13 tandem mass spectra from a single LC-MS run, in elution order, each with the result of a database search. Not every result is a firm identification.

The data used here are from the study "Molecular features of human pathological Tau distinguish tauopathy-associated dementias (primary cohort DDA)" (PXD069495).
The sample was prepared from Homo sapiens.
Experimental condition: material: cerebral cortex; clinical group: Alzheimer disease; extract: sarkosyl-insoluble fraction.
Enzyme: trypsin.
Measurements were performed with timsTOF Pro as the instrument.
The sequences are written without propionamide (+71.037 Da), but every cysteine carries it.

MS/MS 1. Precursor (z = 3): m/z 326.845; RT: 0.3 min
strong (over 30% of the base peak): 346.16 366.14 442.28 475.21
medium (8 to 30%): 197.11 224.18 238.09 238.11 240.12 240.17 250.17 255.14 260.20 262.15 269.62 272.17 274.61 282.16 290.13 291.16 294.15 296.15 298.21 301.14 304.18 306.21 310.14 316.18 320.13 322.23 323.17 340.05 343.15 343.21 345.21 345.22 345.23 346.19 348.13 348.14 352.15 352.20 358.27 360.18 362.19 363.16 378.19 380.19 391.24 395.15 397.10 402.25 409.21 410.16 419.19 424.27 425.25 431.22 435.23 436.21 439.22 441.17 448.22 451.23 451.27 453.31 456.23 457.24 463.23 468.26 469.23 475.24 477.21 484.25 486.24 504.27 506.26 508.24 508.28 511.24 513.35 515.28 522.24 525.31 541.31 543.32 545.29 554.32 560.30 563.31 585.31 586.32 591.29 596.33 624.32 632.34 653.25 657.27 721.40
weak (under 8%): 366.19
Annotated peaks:
  260.20 y2+ +LK
  391.24 y3+ +M
  346.16 b3+ +HAH
  475.21 b4+ +E
  238.11 b4++
Candidates, best first:
* HAHEIMLK: 40%
* HAHELMLK: 40%
The sequence fits with Ile and with Leu.

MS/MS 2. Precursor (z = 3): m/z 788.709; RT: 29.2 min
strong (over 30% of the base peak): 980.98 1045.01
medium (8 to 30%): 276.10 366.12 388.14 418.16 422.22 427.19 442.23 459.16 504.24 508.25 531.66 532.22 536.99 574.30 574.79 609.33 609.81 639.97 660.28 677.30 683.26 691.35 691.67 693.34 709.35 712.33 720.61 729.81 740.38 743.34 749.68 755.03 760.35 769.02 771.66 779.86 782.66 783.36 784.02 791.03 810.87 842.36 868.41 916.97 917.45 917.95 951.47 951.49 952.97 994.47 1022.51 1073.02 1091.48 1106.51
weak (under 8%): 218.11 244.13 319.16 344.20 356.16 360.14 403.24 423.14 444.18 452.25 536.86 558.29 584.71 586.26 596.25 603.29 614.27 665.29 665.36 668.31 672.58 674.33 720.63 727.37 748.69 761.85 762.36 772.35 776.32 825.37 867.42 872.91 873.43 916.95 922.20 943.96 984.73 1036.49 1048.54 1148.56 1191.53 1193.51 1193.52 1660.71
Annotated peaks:
  760.35 y13++
  810.87 y14++ +T
  867.42 y15++ +I
  916.95 y16++ +V
  980.98 y18++ +GA
  1045.01 y19++ +Q
  755.03 y20+++ +C
  276.10 b2+ +TC
  532.22 b5+ +QGA
  508.25 y9-NH3++
  943.96 y17-NH3++
  1036.49 y19-NH3++
  614.27 b6-NH3+
Candidates, best first:
* TCQGAVITGQQCEGTGEEVRR: 90%
Modifications: only the fixed ones
Formula: C93H158N32O36S2
Bond coverage: 7 of 20

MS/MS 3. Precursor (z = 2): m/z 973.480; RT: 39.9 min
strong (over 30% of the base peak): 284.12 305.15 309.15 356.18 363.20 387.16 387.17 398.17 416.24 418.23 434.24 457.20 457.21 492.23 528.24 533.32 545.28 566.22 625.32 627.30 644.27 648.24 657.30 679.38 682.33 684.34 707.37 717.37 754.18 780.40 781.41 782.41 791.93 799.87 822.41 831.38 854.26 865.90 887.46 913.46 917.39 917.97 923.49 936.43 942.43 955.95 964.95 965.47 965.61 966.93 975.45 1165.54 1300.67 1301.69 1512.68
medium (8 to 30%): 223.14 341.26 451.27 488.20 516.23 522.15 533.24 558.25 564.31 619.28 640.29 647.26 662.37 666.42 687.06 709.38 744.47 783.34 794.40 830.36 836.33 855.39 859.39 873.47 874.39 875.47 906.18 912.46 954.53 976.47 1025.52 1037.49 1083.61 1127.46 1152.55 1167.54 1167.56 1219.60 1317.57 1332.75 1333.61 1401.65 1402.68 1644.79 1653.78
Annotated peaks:
  564.31 y4+
  794.40 y6+ +TE
  1165.54 y9+ +EQN
  1401.65 y11+ +HV
  822.41 y13++ +IE
  545.28 b4+
  682.33 b5+ +H
  781.41 b6+ +V
  1152.55 b9+ +EQN
  627.30 b10++ +T
  1512.68 y12-H2O+
  528.24 b4-NH3+
  964.95 precursor-NH3++
Candidates, best first:
* CKIEHVEQNTEEFLR: 98%
Modifications: only the fixed ones
Formula: C83H132N24O28S
Bond coverage: 7 of 14

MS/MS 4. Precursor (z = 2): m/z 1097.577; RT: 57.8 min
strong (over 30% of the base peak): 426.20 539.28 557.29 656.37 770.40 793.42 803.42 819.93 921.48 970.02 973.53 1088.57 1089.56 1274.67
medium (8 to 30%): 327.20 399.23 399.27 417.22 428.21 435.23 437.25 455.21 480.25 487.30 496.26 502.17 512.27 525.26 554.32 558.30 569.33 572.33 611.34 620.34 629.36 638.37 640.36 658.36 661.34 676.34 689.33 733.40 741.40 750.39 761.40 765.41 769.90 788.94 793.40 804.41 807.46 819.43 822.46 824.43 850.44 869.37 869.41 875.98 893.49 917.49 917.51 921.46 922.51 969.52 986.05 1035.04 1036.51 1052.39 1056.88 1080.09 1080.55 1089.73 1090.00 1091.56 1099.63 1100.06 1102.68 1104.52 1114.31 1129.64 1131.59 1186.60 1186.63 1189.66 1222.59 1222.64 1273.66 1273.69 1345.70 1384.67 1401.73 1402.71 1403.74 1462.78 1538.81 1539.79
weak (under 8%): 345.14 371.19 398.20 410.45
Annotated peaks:
  487.30 y4+
  661.34 y5+ +C
  803.42 y7+ +AA
  973.53 y9+ +GL
  1186.63 y12+ +GGV
  1273.66 y13+ +S
  1401.73 y15+ +GA
  1538.81 y16+ +H
  769.90 y16++
  819.43 y17++ +V
  875.98 y18++ +L
  345.14 b4+
  557.29 b6+ +VL
  656.37 b7+ +V
  793.42 b8+ +H
  850.44 b9+ +G
  921.48 b10+ +A
  1462.78 b17+
  761.40 y16-NH3++
  426.20 b5-H2O+
  539.28 b6-H2O+
  893.49 a10+
  1088.57 precursor-H2O++
  327.20 internal-GVGL
  819.93 y17++ isotope
Candidates, best first:
* AGESVLVHGASGGVGLAACQIAR: 99%
Modifications: only the fixed ones
Formula: C92H156N30O30S
Bond coverage: 13 of 22

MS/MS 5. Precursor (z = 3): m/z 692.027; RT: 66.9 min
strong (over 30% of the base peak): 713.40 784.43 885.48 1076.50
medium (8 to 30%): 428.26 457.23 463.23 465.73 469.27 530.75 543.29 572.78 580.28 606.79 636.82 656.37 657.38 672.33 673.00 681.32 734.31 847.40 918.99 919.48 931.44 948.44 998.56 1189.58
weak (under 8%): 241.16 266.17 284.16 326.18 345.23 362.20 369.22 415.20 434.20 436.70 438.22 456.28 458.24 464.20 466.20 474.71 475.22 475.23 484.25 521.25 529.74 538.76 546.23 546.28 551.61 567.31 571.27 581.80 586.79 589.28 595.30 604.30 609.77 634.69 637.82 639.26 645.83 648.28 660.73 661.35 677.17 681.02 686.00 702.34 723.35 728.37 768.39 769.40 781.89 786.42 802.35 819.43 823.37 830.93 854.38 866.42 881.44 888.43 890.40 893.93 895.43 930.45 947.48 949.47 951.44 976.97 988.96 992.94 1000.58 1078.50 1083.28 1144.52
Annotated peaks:
  428.26 y4+
  543.29 y5+ +D
  656.37 y6+ +L
  713.40 y7+ +G
  784.43 y8+ +A
  885.48 y9+ +T
  998.56 y10+ +I
  546.23 b5+
  734.31 b7+ +ST
  847.40 b8+ +L
  948.44 b9+ +T
  1076.50 b10+ +Q
  538.76 b10++
  1189.58 b11+ +I
  595.30 b11++
  645.83 b12++ +T
  415.20 b8-H2O++
  465.73 b9-H2O++
  586.79 b11-NH3++
  636.82 b12-H2O++
  672.33 b13-H2O++
  456.28 internal-LTQI
Candidates, best first:
* KACGDSTLTQITAGLDPVGR: 99%
Modifications: only the fixed ones
Formula: C86H148N26O31S
Bond coverage: 11 of 19

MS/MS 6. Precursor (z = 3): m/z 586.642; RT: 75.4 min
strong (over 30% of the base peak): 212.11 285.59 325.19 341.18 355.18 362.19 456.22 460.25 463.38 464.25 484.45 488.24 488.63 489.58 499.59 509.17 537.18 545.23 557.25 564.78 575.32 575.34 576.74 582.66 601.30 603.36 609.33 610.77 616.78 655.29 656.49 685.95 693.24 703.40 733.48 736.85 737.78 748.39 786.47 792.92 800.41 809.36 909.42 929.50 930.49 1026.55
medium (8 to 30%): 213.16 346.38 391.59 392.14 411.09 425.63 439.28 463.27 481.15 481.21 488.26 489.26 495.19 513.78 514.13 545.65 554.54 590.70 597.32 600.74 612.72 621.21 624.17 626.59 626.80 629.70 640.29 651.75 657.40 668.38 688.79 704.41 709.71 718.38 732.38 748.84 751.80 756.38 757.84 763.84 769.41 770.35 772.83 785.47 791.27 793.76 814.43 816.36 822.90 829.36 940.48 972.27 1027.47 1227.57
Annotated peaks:
  489.26 y5+
  703.40 y7+ +TI
  929.50 y9+ +PE
  1026.55 y10+ +P
  513.78 y10++
  456.22 b4+
  732.38 b6+ +LY
  814.43 y8-H2O+
  748.39 y14-H2O++
  930.49 y9+ isotope
Candidates, best first:
* LMPNLYPPETIADGVK: 90%
Modifications: none
Formula: C80H128N18O24S
Bond coverage: 5 of 15

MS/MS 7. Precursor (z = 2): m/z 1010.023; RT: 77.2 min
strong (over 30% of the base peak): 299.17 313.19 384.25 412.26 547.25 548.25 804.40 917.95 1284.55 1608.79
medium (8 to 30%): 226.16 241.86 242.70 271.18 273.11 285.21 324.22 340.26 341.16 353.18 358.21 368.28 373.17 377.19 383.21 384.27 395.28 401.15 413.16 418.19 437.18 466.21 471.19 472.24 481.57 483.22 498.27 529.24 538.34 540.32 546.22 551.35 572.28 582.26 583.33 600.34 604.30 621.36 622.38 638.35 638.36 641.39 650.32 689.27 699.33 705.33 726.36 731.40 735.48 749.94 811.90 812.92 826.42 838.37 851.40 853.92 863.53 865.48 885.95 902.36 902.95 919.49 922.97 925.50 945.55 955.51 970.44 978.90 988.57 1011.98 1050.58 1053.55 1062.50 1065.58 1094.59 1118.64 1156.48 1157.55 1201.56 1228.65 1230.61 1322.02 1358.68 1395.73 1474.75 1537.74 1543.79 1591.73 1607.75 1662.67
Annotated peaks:
  547.25 y4+
  970.44 y7+ +YM(ox)I
  1284.55 y10+ +QGE
  699.33 y11++ +I
  1607.75 y13+ +PL
  804.40 y13++
  853.92 y14++ +V
  917.95 y16++ +GA
  313.19 b4+
  412.26 b5+ +V
  622.38 b7+ +PL
  735.48 b8+ +I
  863.53 b9+ +Q
  529.24 y4-H2O+
  1543.79 y13-CH4SO+
  299.17 internal-IQG
  638.35 internal-PLIQGE
Candidates, best first:
* AIGAVPLIQGEYM(ox)IPCEK: 90%
Modifications: oxidation on M13
Formula: C90H147N21O27S2
Bond coverage: 8 of 17

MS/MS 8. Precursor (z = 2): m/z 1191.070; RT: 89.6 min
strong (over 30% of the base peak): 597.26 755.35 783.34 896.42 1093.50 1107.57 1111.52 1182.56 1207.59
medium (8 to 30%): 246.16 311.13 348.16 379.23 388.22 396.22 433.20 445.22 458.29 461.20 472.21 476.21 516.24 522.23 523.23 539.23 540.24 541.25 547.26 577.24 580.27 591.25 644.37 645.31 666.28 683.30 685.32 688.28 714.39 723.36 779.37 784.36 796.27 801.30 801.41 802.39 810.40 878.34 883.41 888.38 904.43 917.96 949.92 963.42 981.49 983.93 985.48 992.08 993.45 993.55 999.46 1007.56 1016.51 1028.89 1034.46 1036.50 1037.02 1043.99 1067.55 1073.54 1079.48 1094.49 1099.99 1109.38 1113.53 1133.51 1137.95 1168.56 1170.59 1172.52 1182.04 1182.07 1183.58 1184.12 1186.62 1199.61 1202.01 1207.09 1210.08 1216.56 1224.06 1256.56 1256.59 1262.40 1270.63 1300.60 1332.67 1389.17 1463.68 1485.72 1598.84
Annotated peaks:
  723.36 y7+
  810.40 y8+ +S
  1107.57 y11+ +PLS
  1270.63 y12+ +Y
  1485.72 y14+ +NT
  1598.84 y15+ +I
  985.48 y18++ +QGW
  311.13 b3+ +(pyro)-QQA
  540.24 b5+ +TQ
  597.26 b6+ +G
  783.34 b7+ +W
  896.42 b8+ +I
  1111.52 b10+ +NT
  522.23 b5-H2O+
  993.45 b9-NH3+
  1093.50 b10-H2O+
  1094.49 b10-NH3+
  1256.56 b11-H2O+
  755.35 a7+
  1182.07 precursor-H2O++
  1182.56 precursor-NH3++
  476.21 internal-NTYP
Candidates, best first:
* (pyro)-QQATQGWINTYPLSSGMSTISK: 90%
Modifications: cyclisation to pyroglutamate on the N-terminus
Formula: C104H161N27O35S
Bond coverage: 10 of 21

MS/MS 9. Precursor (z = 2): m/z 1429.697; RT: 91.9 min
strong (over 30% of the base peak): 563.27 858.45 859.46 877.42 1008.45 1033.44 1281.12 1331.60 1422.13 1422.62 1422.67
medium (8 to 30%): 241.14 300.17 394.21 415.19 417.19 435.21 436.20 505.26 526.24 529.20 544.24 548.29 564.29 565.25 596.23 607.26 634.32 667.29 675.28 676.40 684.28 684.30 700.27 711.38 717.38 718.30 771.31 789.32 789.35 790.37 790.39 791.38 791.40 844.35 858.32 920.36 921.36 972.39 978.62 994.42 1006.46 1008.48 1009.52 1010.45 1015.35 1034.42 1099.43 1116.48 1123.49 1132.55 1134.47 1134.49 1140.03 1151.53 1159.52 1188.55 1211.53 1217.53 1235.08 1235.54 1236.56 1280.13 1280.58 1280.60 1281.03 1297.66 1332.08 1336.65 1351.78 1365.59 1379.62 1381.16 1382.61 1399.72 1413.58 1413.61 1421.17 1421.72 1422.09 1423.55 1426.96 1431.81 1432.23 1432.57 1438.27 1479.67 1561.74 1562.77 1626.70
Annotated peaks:
  505.26 y4+
  790.39 y7+ +VAD
  1561.74 y16+
  1280.13 y26++
  1336.65 y27++ +L
  300.17 b2+ +WL
  711.38 b7+
  858.45 b8+ +F
  1297.66 b12+
  1421.17 precursor-NH3++
Candidates, best first:
* WLPAAATFPVQDPASGAALGM(ox)VADCGVR: 90%
Modifications: oxidation on M21
Formula: C126H196N34O38S2
Bond coverage: 7 of 27

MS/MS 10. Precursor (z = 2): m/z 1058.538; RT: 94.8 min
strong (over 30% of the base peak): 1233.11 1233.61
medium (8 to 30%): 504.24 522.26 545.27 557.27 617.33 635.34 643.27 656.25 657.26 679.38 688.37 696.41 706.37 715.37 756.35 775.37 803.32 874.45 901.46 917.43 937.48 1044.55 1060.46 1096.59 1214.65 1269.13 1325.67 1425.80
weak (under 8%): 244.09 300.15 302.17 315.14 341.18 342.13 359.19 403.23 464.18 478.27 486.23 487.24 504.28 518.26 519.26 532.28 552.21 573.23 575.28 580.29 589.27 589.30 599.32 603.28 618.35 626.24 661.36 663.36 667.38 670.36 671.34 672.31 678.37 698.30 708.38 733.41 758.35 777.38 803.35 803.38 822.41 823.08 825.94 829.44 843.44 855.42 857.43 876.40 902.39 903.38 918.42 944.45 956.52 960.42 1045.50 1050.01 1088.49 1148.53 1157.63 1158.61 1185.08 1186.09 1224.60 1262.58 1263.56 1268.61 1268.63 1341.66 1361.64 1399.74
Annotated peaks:
  775.37 y7+
  874.45 y8+ +V
  1044.55 y10+ +GL
  1157.63 y11+ +L
  1214.65 y12+ +G
  901.46 y17++
  244.09 b2+ +DQ
  315.14 b3+ +A
  656.25 b6+ +PDE
  803.32 b7+ +F
  902.39 b8+ +V
  1341.66 b13+
  758.35 y7-NH3+
  857.43 y8-NH3+
  599.32 y12-NH3++
  1224.60 b12-H2O+
  1050.01 precursor-NH3++
Candidates, best first:
* DQAPDEFVGLGLVGGNVDWK: 90%
Modifications: none
Formula: C95H142N24O31
Bond coverage: 9 of 19

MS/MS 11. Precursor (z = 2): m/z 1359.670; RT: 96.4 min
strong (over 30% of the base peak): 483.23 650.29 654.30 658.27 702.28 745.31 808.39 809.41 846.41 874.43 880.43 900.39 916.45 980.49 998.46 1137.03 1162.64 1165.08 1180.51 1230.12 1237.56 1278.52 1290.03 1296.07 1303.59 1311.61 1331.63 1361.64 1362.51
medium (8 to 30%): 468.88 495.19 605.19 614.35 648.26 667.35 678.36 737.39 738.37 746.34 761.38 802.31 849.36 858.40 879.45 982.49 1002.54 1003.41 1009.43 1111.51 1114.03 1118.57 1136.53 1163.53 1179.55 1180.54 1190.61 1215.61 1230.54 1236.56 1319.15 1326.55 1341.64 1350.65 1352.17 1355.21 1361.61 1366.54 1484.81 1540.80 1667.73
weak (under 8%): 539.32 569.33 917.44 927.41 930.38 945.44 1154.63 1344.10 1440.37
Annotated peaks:
  746.34 y7+
  916.45 y9+ +AV
  745.31 b8+
  858.40 b9+ +I
  945.44 b10+ +S
  1179.55 b12+ +AY
  1236.56 b13+ +G
  927.41 b10-H2O+
  998.46 b11-H2O+
  917.44 a10+
  1350.65 precursor-H2O++
Candidates, best first:
* DFPGAAGEISAYGPGLVSIAVVQDGDGR: 90%
Modifications: none
Formula: C119H184N32O41
Bond coverage: 7 of 27

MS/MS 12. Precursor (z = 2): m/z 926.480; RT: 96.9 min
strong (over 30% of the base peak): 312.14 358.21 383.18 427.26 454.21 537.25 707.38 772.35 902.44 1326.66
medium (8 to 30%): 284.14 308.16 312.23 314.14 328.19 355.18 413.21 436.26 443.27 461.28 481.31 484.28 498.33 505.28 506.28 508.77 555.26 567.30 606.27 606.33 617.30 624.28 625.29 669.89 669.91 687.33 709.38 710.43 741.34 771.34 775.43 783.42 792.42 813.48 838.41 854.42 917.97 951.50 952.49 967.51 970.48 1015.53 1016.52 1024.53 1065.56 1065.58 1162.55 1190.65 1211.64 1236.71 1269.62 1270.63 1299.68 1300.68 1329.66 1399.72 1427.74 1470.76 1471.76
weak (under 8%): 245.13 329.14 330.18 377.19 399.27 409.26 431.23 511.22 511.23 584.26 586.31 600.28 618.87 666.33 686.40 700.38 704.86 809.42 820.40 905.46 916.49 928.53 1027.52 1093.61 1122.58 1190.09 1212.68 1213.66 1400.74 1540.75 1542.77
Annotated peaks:
  436.26 y4+
  567.30 y5+ +M
  741.34 y6+ +C
  854.42 y7+ +L
  967.51 y8+ +I
  1024.53 y9+ +G
  1269.62 y12+ +SGT
  1326.66 y13+ +G
  1540.75 y15+ +DV
  312.23 b3+ +VVL
  427.26 b4+ +D
  704.86 y14-NH3++
  709.38 b8-H2O+
  1093.61 b12-H2O+
  917.97 precursor-NH3++
  1270.63 y12+ isotope
Candidates, best first:
* VVLDVGSGTGILCMFAAK: 90%
Modifications: only the fixed ones
Formula: C82H138N20O24S2
Bond coverage: 10 of 17

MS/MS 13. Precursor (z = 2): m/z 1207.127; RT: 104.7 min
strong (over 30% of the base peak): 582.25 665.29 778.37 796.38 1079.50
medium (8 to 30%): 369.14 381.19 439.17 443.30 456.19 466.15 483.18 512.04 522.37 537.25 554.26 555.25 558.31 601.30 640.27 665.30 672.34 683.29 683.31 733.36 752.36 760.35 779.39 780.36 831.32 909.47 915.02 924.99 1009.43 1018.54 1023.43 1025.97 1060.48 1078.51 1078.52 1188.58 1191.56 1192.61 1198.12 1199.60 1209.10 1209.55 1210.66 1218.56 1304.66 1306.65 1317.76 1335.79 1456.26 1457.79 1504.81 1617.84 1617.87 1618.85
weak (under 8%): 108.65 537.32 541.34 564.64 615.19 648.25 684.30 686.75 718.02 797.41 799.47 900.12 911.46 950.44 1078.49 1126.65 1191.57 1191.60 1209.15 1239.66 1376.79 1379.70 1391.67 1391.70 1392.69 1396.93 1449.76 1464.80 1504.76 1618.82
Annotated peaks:
  558.31 y4+
  1078.49 y8+
  1191.57 y9+ +L
  1304.66 y10+ +L
  1391.70 y11+ +S
  1504.76 y12+ +L
  1617.87 y13+ +L
  369.14 b3+ +(pyro)-QQE
  483.18 b4+ +N
  582.25 b5+ +V
  683.31 b6+ +T
  796.38 b7+ +L
  909.47 b8+ +L
  1464.80 b13+
  1060.48 y8-H2O+
  466.15 b4-NH3+
  665.29 b6-H2O+
  778.37 b7-H2O+
  1317.76 b12-H2O+
  554.26 a5+
  1198.12 precursor-H2O++
  1392.69 y11+ isotope
Candidates, best first:
* (pyro)-QQENVTLLLSLLEEFDFHVR: 99%
Modifications: cyclisation to pyroglutamate on the N-terminus
Formula: C110H169N27O34
Bond coverage: 12 of 19